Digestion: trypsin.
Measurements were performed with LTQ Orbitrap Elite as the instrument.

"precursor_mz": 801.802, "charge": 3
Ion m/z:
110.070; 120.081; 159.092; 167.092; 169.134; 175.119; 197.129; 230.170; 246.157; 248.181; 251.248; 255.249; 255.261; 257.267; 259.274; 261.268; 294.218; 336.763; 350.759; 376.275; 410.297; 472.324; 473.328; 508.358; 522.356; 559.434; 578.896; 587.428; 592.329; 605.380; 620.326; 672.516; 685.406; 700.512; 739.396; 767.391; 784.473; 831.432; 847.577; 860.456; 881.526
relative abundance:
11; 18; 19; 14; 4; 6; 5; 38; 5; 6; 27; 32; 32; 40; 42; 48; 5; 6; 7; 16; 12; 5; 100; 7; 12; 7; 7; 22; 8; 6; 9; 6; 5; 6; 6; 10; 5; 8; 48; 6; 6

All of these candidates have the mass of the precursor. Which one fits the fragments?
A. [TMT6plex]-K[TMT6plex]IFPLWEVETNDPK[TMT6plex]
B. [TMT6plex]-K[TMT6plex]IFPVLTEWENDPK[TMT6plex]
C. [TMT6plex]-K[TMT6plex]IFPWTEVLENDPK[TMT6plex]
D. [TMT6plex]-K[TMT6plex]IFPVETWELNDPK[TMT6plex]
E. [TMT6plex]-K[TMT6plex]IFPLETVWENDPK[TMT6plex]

[TMT6plex]-K[TMT6plex]IFPVLTEWENDPK[TMT6plex], option B. Matched b and y ions: 7 for A, 10 for B, 8 for C, 8 for D and 8 for E.

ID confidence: 0.99
Identified fragments:
* 473.328 = y2
* 847.577 = b3
* 230.170 = whole tag
* 587.428 = b1
* 159.092 = immonium W
* 120.081 = immonium F
* 376.275 = y1
* 522.356 = b5²⁺
* 831.432 = y5
* 578.896 = b6²⁺
* 559.434 = a1
* 350.759 = b2²⁺
* 672.516 = a2
* 700.512 = b2
* 197.129 = int(PV)
* 294.218 = b1²⁺
* 169.134 = int(PV-CO)